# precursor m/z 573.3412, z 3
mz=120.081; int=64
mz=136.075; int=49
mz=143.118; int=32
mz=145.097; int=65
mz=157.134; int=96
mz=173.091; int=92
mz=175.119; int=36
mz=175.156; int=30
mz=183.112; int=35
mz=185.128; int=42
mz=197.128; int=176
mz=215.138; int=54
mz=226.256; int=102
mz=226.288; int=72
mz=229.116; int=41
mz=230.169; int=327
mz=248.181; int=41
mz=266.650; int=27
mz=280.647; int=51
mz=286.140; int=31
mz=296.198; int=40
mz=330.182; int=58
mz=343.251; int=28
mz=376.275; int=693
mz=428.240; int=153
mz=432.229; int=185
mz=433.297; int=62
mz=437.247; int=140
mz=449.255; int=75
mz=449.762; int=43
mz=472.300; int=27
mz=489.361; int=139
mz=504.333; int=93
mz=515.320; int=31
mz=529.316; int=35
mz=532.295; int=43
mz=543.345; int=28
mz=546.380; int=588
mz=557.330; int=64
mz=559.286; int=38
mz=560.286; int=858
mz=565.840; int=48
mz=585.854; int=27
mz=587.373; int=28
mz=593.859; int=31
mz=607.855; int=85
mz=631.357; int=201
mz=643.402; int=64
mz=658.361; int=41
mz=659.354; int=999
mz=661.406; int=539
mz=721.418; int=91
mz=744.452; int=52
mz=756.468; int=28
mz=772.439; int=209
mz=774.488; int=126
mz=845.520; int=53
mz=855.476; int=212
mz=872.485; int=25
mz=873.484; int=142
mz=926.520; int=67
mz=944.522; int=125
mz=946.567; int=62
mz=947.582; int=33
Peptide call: (+229.16)-SDQVITAIN(+0.98)GIK(+229.16) (prob. 0.99)
Mods: a TMT 6/10/11-plex tag on the N-terminus, deamidation on N9 and a TMT 6/10/11-plex tag on K12
Molecular formula: C70[13C]8H134N16[15N]2O24
Precursor mass error: -0.6 ppm
Share of listed intensity explained: 75%
Bond coverage: 10 of 11
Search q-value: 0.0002
Protein match: Polyribonucleotide nucleotidyltransferase 1, mitochondrial (PNPT1, Q8TCS8)
Residues: 408-419
Species: Homo sapiens
Observed mass: 1717.002 Da
Peak labels:
y1: 376.28
y2: 489.36
y3: 546.38
y4: 661.41
y5: 774.49
y6: 845.52
y7: 946.57
b2: 432.23
b3: 560.29
b4: 659.35
b5: 772.44
b6: 873.48
b7: 944.52
b6-H2O: 855.48
b7-H2O: 926.52
a3: 532.30
a4: 631.36
internal-TA-CO: 145.10
internal-AI-CO: 157.13
internal-TA: 173.09
internal-AI: 185.13
internal-IT-H2O: 197.13
internal-IT: 215.14
internal-IN(+0.98): 229.12
internal-IN(+0.98)G: 286.14
intact tag: 230.17

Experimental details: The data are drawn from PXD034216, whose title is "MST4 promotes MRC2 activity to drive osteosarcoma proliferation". Sample source (organism): Homo sapiens. Experimental condition: strain: SaOS-2; material: osteosarcoma cells; tmt mix: MST4 overexpression and empty vector control, three replicates each. Protease: trypsin. MS2 spectra: HCD, acquired on Orbitrap Fusion.